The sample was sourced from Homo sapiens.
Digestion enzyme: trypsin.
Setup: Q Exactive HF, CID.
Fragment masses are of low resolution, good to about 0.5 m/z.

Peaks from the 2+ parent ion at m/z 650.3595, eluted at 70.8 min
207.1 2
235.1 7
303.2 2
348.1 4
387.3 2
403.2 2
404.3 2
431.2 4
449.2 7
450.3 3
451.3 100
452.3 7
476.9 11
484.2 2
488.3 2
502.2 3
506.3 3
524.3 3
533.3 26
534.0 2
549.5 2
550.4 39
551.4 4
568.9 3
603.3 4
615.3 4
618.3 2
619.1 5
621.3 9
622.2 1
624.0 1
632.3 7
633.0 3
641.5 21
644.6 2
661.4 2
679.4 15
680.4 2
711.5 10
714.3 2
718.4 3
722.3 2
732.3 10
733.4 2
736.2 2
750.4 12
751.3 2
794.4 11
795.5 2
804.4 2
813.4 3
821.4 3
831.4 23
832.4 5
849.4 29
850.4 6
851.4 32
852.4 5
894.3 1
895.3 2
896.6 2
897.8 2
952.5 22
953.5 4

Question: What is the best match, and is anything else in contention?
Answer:
- YALTGDEVK(tmtpro) - 99%

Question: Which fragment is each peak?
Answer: 207.1 [a_2], 235.1 [b_2], 348.1 [b_3], 431.2 [b_4-H2O], 449.2 [b_4], 451.3 [y_1], 452.3 [y_1 M+1], 476.9 [y_6(2+)], 488.3 [b_5-H2O], 506.3 [b_5], 533.3 [y_2-NH3 or y_7(2+)], 550.4 [y_2], 551.4 [y_2 M+1], 568.9 [y_8(2+)], 603.3 [b_6-H2O], 621.3 [b_6], 622.2 [b_6 M+1], 641.5 [prec-H2O(2+)], 679.4 [y_3], 680.4 [y_3 M+1], 732.3 [b_7-H2O], 733.4 [b_7-H2O M+1], 750.4 [b_7], 751.3 [b_7 M+1], 794.4 [y_4], 795.5 [y_4 M+1], 821.4 [a_8], 831.4 [b_8-H2O], 832.4 [b_8-H2O M+1], 849.4 [b_8], 850.4 [b_8 M+1], 851.4 [y_5], 852.4 [y_5 M+1], 952.5 [y_6], 953.5 [y_6 M+1]

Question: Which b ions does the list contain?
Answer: b2, b3, b4, b5, b6, b7 and b8.